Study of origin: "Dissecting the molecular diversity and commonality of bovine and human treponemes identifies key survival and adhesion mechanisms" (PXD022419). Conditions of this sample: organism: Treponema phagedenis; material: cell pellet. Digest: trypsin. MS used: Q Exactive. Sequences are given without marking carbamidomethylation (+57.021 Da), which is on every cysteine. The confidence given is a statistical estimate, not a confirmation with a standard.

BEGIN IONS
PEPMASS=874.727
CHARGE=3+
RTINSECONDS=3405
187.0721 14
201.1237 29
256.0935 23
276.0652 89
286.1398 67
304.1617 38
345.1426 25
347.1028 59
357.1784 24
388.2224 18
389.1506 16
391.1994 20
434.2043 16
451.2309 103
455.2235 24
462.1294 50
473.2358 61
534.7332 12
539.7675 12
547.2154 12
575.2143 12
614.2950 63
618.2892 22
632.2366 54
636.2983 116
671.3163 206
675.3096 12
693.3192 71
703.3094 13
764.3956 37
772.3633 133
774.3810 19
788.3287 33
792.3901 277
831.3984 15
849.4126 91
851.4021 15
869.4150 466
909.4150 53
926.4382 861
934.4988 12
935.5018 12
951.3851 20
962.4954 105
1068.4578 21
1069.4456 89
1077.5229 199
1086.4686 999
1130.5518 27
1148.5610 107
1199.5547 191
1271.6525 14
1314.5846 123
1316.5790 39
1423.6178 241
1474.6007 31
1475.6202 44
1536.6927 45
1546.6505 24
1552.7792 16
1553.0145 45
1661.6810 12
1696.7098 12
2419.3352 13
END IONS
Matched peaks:
- 187.0721: int EG
- 276.0652: int CD
- 286.1398: int GLD
- 304.1617: y2+
- 345.1426: int SEGA
- 347.1028: int DAC
- 357.1784: int GLDA
- 389.1506: int CDI
- 391.1994: int AYGV
- 434.2043: y3-NH3+
- 451.2309: y3+
- 455.2235: b5-H2O+
- 462.1294: int DACD
- 473.2358: b5+
- 534.7332: y9-H2O++
- 614.2950: y4+
- 618.2892: b6-H2O+
- 636.2983: b6+
- 671.3163: y5+
- 675.3096: b7-H2O+
- 693.3192: b7+
- 703.3094: b14-H2O++
- 764.3956: a8+
- 772.3633: y6+
- 774.3810: b8-H2O+
- 792.3901: b8+
- 831.3984: b9-H2O+
- 849.4126: b9+
- 851.4021: y7-H2O+
- 869.4150: y7+
- 909.4150: y8-NH3+
- 926.4382: y8+
- 934.4988: a10+
- 935.5018: a10+ isotope
- 962.4954: b10+
- 1068.4578: y9-H2O+
- 1069.4456: y9-NH3+
- 1077.5229: b11+
- 1086.4686: y9+
- 1130.5518: b12-H2O+
- 1148.5610: b12+
- 1199.5547: y10+
- 1314.5846: y11+
- 1423.6178: b14+
- 1474.6007: y12+
- 1536.6927: b15+
Putative peptide: KSEGAYGVGLDACDICGPTGYFER
Chance of being right: 99%
Modifications: only the fixed ones
Elemental formula: C112H168N30O39S2
Matched intensity: 92%
Cleavages seen: 18 of 23
Residues whose order the peaks leave open: K1-A5, E23-R24